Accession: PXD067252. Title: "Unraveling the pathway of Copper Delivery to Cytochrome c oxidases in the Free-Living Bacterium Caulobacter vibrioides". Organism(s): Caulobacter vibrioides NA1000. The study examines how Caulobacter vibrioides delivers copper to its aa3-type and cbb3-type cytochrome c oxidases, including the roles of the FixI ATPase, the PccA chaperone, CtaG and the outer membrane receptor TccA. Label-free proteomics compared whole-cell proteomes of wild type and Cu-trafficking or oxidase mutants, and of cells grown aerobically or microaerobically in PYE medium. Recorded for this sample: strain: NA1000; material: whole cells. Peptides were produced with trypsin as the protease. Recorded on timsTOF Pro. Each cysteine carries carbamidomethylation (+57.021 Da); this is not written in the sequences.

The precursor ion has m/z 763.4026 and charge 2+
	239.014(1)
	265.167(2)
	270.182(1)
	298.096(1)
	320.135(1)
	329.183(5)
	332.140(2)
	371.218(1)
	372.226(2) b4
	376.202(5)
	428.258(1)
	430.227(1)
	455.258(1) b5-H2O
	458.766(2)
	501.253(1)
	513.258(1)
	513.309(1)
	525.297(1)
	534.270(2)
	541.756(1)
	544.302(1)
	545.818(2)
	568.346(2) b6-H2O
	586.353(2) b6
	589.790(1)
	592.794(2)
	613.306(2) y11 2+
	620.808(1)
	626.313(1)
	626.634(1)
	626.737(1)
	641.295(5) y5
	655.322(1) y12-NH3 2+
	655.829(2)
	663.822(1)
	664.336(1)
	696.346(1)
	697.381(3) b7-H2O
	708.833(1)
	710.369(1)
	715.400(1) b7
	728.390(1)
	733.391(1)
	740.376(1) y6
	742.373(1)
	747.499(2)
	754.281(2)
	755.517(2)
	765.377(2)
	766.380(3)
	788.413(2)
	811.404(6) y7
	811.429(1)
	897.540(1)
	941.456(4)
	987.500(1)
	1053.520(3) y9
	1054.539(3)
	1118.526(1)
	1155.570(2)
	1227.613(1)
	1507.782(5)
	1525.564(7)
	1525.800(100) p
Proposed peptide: AKTATLEAVEHAER - 90%
Molecular formula: C64H108N20O23
Precursor error: +0.7 ppm
Cleavages seen: 7 of 13
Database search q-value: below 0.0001
Protein match: DUF883 domain-containing protein (CCNA_03674, A0A0H3CC69)
Protein positions: 14-27
Organism: Caulobacter vibrioides
Observed mass: 1524.791 Da